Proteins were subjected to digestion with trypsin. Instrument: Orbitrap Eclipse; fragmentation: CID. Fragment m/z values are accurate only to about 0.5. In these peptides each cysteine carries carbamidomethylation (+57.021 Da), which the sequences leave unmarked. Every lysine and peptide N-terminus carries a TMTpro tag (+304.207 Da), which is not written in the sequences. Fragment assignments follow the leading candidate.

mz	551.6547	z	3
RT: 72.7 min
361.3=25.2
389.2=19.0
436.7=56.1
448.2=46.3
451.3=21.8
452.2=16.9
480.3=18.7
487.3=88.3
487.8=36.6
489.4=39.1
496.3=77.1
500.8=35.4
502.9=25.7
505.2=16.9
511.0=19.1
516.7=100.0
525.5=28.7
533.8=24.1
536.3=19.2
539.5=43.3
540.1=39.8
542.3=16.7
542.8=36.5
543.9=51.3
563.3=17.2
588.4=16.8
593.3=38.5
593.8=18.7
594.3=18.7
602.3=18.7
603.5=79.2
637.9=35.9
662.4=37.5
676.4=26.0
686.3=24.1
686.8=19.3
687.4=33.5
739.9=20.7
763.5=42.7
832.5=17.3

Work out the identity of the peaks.
361.3 is y3 | 448.2 is y4 | 662.4 is y6 | 763.5 is y7 | 489.4 is y9++ | 563.3 is b3 | 676.4 is b4 | 496.3 is b7++ | 603.5 is b9++ | 739.9 is b12++ | 480.3 is y9-H2O++ | 436.7 is b6-H2O++ | 487.3 is b7-H2O++ | 543.9 is b8-H2O++ | 637.9 is b10-H2O++ | 687.4 is b11-H2O++

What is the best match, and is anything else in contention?
SNGITLTITSVSR (0.99)

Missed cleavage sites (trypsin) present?
Zero.

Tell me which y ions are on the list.
y3, y4, y6, y7 and y9.

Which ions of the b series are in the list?
b3, b4, b7, b9 and b12.